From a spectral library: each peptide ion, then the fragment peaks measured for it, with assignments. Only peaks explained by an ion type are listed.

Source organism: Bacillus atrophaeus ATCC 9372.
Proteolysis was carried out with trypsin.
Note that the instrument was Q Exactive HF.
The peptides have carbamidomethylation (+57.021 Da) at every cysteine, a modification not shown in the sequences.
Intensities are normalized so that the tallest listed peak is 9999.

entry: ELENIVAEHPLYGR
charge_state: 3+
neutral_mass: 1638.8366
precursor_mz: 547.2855
mz: [136.076, 158.092, 175.119, 183.149, 200.140, 211.144, 215.139, 225.123, 226.082, 228.134, 243.134, 244.092, 267.108, 303.173, 338.145, 354.167, 357.175, 371.702, 395.206, 468.205, 471.742, 521.276, 577.824, 581.292, 605.340, 634.839, 635.339, 742.399, 871.446, 942.480, 1041.549]
intensity: [1608, 583, 1968, 1343, 1348, 634, 4377, 1827, 1462, 875, 1158, 2064, 771, 535, 735, 750, 757, 2438, 618, 604, 2602, 3750, 811, 660, 9999, 659, 754, 2854, 1611, 2986, 1501]
assignment: ["immonium Y", "y1-NH3", "y1", "PL-CO internal", "NI-CO internal", "PL internal", "a2", "b2-H2O", "EN-H2O internal", "NI internal", "b2", "EN internal", "EH internal", "y5²⁺", "AEH internal", "b3-H2O", "LEN internal", "y6²⁺", "y3", "b4-H2O", "y8²⁺", "y9²⁺", "y10²⁺", "b5-H2O", "y5", "y11²⁺", "y11²⁺ 13C", "y6", "y7", "y8", "y9"]
Certainty: 0.99

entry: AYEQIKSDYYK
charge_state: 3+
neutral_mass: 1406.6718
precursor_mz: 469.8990
mz: [101.071, 129.102, 130.087, 136.076, 147.113, 207.113, 235.106, 240.097, 258.109, 265.118, 293.113, 310.177, 366.127, 421.170, 473.235, 513.765, 514.258, 578.285, 578.789, 587.290, 587.790, 657.288, 668.820, 675.296, 803.383, 916.465]
intensity: [738, 4978, 1870, 9999, 2676, 5068, 553, 632, 1026, 666, 649, 852, 384, 651, 937, 640, 1223, 1658, 1915, 761, 967, 723, 1293, 1317, 1498, 1157]
assignment: ["immonium Q", "y1-H2O", "y1-NH3", "immonium Y", "y1", "a2", "b2", "EQ-H2O internal", "EQ internal", "YE-CO internal", "YE internal", "y2", "SDY internal", "YEQ internal", "y3", "y8-H2O²⁺", "y8-NH3²⁺", "y9-H2O²⁺", "y9-NH3²⁺", "y9²⁺", "y9²⁺ 13C", "y5-H2O", "y10²⁺", "y5", "y6", "y7"]
Certainty: 0.99

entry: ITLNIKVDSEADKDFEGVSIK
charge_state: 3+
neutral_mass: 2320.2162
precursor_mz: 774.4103
mz: [187.143, 197.128, 215.139, 228.135, 329.181, 347.228, 442.268, 503.317, 511.781, 555.343, 703.032, 712.847, 761.370, 779.423, 819.891, 883.941, 884.437, 894.454, 940.471, 997.500, 1022.540, 1031.498, 1054.036, 1104.566, 1539.704]
intensity: [8389, 3486, 7177, 1861, 2485, 3862, 4922, 1962, 2107, 2685, 5672, 4313, 9999, 3334, 5022, 4241, 7265, 7586, 3976, 4208, 2933, 3071, 6862, 2996, 2292]
assignment: ["a2", "b2-H2O", "b2", "LN internal", "TLN internal", "y3", "b4", "y5", "y9²⁺", "b5", "y19³⁺", "y13²⁺", "y14-H2O²⁺", "y7", "y15²⁺", "y16²⁺", "y16²⁺ 13C", "y8", "y17²⁺", "y18²⁺", "y9", "b19²⁺", "y19²⁺", "y20²⁺", "y14"]
Certainty: 0.99

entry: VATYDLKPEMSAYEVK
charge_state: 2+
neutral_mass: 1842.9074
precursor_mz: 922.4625
mz: [129.102, 130.086, 136.075, 143.117, 147.112, 171.112, 237.123, 242.184, 246.180, 254.149, 265.118, 272.158, 357.209, 375.216, 380.143, 392.179, 451.180, 516.206, 532.235, 538.279, 550.248, 591.300, 592.288, 609.318, 618.310, 645.316, 663.333, 705.349, 786.880, 791.418, 827.397, 837.404, 872.917, 913.435, 1035.463, 1053.489, 1181.582, 1294.650, 1306.606, 1409.682, 1598.712]
intensity: [2671, 702, 1387, 468, 1312, 705, 862, 544, 2004, 657, 357, 1515, 708, 348, 2254, 471, 1313, 366, 1033, 480, 1603, 417, 326, 434, 559, 1017, 836, 395, 694, 534, 363, 887, 375, 996, 704, 9999, 2259, 1070, 632, 1378, 849]
assignment: ["y1-H2O", "y1-NH3", "immonium Y", "a2", "y1", "b2", "TY-CO internal", "LK internal", "y2", "b3-H2O", "TY internal", "b3", "y3-H2O", "y3", "TYD internal", "YDL internal", "ATYD internal", "PEMSA internal", "b5-H2O", "y4", "b5", "y10²⁺", "y5-NH3", "y5", "b11²⁺", "b6-H2O", "b6", "y12²⁺", "y13²⁺", "b7", "y7", "y14²⁺", "y15²⁺", "prec-H2O²⁺", "y9-H2O", "y9", "y10", "y11", "b12", "y12", "b14"]
Certainty: 0.99